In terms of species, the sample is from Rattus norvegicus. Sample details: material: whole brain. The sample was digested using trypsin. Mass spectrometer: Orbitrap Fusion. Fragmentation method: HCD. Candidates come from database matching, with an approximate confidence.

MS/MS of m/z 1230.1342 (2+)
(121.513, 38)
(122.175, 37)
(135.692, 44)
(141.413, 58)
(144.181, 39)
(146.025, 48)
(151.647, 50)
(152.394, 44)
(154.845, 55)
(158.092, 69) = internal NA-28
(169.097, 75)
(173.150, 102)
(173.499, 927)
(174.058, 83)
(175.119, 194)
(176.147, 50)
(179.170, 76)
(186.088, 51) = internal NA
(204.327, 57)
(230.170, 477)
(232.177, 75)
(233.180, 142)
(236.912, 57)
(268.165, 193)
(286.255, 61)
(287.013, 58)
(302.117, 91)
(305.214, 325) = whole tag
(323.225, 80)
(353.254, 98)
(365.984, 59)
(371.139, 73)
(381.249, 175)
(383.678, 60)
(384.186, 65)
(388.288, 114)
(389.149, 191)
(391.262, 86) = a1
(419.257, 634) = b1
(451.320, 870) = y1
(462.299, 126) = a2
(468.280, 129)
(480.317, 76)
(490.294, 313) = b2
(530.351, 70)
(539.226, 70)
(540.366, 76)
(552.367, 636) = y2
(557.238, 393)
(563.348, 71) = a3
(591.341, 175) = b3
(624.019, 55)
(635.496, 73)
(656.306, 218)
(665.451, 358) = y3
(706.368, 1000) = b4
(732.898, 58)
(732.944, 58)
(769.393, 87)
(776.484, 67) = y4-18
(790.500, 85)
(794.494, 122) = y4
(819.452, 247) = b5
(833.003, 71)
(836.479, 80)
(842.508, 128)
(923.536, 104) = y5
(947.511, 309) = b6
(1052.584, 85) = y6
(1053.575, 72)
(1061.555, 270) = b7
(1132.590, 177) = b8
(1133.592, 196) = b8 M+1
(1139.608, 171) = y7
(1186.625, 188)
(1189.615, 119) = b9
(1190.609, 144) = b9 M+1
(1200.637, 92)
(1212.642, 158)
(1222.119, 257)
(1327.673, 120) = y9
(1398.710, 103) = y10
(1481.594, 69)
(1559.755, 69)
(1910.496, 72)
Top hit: [TMTpro]-NATDLQNAGMSEEELTK[TMTpro]
Est. probability: 99%
Other contenders: nothing close
Precursor mass error: +1.3 ppm
Share of listed intensity explained: 51%
Bonds covered: 16 of 16
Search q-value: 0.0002